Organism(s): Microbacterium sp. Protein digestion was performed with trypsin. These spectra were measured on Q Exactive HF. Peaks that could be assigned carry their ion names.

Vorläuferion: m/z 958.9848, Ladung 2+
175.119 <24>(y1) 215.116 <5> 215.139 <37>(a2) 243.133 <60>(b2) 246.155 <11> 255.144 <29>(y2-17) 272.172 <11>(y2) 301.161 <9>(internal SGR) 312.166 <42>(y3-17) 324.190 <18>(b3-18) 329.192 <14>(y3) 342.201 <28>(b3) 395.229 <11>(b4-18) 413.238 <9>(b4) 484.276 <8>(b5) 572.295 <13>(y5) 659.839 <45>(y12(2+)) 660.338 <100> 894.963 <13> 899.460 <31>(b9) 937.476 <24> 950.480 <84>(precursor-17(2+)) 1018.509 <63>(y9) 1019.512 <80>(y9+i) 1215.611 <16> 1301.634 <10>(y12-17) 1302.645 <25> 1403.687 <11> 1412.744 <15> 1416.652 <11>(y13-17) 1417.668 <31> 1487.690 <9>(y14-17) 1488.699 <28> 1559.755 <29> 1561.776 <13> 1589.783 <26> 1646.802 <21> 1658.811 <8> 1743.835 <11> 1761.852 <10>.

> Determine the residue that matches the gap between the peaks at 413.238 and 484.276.
The gap equals 71.038 and corresponds to alanine (A), which has a residue mass of 71.037.

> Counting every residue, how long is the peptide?
18 residues long.

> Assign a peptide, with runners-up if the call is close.
ELVAADSGRPTTFGWGPR
Est. probability: 0.99